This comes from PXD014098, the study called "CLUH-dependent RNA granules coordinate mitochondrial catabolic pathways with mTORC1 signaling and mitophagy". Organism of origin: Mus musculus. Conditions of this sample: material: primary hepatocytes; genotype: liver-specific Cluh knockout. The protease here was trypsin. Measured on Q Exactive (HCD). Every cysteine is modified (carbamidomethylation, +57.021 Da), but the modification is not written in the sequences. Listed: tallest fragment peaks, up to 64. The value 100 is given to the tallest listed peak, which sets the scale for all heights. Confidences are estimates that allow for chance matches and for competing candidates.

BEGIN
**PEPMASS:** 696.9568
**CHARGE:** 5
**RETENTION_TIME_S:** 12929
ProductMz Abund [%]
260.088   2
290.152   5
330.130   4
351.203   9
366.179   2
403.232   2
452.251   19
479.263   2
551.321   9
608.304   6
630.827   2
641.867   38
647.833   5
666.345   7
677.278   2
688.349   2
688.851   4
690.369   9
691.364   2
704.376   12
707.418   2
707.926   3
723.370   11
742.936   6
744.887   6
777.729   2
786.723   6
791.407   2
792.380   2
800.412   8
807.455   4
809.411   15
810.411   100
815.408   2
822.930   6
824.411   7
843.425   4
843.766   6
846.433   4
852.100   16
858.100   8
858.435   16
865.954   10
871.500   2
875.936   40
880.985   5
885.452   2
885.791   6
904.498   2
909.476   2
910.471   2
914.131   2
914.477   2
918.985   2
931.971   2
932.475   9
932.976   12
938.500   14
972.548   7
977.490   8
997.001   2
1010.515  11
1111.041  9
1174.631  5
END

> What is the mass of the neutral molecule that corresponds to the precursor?
It comes to 3479.748 Da, via (m/z − 1.00728) × 5.

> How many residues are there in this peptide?
30 residues.

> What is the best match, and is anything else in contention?
VQDYLRRFESIPDMLELDHLTVSGDVTFGK
Probability correct: 0.99
Not ruled out: none found

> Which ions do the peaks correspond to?
y3 351.203
y4 452.251
y5 551.321
y6 666.345
y7 723.370
y8 810.411
y9 909.476
y10 1010.515
y12(2+) 630.827
y13(2+) 688.349
y14(2+) 744.887
y15(2+) 809.411
y16(2+) 865.954
b10(2+) 647.833
b11(2+) 704.376
b14(2+) 875.936
b15(2+) 932.475
b16(2+) 997.001
b18(2+) 1111.041
b19(3+) 786.723
b20(3+) 824.411
b21(3+) 858.100
b25(3+) 977.490
y8-H2O 792.380
y15-H2O(2+) 800.412
b7-NH3 914.477
internal-SGD 260.088
internal-LDH 366.179
internal-LDHL 479.263
b21(3+) 13C 858.435
b15(2+) 13C 932.976

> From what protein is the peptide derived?
UTP--glucose-1-phosphate uridylyltransferase (Ugp2, Q91ZJ5), residues 439 to 468.

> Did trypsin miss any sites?
Cleavage did not occur after R6 and R7; the total is 2.

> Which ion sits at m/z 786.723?
m/z 786.723 = b19(3+); the first 19 residues (VQDYLRRFESIPDMLELDH), charge 3+.